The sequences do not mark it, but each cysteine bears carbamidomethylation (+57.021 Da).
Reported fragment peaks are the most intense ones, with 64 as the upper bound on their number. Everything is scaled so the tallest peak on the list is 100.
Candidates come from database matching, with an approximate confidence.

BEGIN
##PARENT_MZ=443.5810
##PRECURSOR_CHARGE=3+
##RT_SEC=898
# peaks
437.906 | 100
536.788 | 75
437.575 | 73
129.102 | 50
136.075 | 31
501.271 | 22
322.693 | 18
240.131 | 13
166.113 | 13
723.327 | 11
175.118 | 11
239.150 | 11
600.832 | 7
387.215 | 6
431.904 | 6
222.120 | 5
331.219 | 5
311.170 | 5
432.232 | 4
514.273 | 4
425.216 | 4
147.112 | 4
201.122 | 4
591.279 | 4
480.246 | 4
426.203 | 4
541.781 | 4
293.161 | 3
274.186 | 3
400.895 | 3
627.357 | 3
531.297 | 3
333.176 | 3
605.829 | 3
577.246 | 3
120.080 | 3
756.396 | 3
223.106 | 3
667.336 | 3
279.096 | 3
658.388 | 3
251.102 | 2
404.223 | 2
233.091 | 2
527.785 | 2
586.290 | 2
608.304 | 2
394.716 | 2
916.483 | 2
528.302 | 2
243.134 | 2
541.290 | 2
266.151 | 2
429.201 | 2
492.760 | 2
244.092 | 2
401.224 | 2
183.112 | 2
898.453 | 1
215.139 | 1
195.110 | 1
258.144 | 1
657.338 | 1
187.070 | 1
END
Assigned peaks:
y1 +R: 175.12
y2 +R: 331.22
y2^2: 166.11
y4 +AE: 531.30
y4^2: 266.15
y5^2 +L: 322.69
y6^2 +E: 387.22
y8^2 +DI: 501.27
y9^2 +A: 536.79
y10^2 +K: 600.83
y10^3: 400.90
y3-17^2: 222.12
y4-17: 514.27
y5-17: 627.36
y6-17: 756.40
y8-17^2: 492.76
y9-18^2: 527.79
b2-18: 239.15
b2-17: 240.13
b2-18^2: 120.08
b3-17: 311.17
b4-18: 425.22
b6-18: 667.34
parent-18^3: 437.58
parent-17^3: 437.91
int. AD: 187.07
int. IE-28: 215.14
int. IE: 243.13
First choice: QKADIELAERR
Match confidence: 0.99
Mods: none
Chemical formula: C55H97N19O19
Calculated monoisotopic mass: 1327.7208 Da
Mass error: +0.3 ppm
Explained intensity: 69%
Taxon: Caenorhabditis elegans
Precursor neutral mass: 1327.721 Da

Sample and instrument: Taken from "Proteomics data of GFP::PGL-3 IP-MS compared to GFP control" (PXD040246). The specimen is from Caenorhabditis elegans. Recorded for this sample: material: embryos; treatment: heat stress (26 °C); extract: GFP-Trap immunoprecipitation. Proteins were subjected to digestion with trypsin. Acquisition details: instrument Orbitrap Exploris 480, fragmentation HCD.